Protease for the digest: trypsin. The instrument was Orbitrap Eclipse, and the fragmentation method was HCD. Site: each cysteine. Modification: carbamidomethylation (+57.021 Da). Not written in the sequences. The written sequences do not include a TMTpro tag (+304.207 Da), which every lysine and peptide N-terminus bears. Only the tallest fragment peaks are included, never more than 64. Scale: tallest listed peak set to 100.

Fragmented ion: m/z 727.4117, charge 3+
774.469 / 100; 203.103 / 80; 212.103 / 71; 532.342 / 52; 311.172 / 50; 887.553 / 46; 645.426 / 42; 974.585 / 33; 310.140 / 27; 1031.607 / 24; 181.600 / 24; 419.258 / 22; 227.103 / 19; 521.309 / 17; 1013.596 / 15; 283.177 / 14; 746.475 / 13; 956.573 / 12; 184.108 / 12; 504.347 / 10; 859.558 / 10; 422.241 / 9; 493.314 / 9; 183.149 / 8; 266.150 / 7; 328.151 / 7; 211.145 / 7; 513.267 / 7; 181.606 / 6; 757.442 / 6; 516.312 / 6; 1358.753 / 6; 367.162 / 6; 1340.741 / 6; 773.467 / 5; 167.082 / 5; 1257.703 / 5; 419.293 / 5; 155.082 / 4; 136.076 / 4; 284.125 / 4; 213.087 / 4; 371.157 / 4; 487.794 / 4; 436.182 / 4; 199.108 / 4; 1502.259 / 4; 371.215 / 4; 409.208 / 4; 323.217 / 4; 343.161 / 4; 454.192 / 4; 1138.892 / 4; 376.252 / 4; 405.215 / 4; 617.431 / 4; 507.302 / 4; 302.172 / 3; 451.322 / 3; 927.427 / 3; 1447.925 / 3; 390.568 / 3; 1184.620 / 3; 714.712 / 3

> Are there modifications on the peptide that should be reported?
No modification to report.

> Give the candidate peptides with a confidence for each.
NLLEISGPETVPLPNVPS (very strong)

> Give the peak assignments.
  155.082 int(GP)
  183.149 int(PL-CO)
  184.108 int(PN-CO)
  199.108 int(PE-CO)
  203.103 y2
  211.145 int(PL)
  212.103 int(PN)
  227.103 int(PE)
  284.125 int(GPE)
  302.172 y3
  310.140 int(PET-H2O)
  311.172 int(PNV)
  328.151 int(PET)
  371.157 int(SGPE)
  419.258 b1
  422.241 int(PLPN)
  504.347 a2
  513.267 y5
  521.309 int(PLPNV)
  532.342 b2
  617.431 a3
  645.426 b3
  746.475 a4
  757.442 b4-NH3
  774.469 b4
  859.558 a5
  887.553 b5
  956.573 b6-H2O
  974.585 b6
  1013.596 b7-H2O
  1031.607 b7
  1257.703 b9
  1340.741 b10-H2O
  1358.753 b10

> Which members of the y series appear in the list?
y2, y3 and y5.

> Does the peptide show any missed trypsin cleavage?
Zero.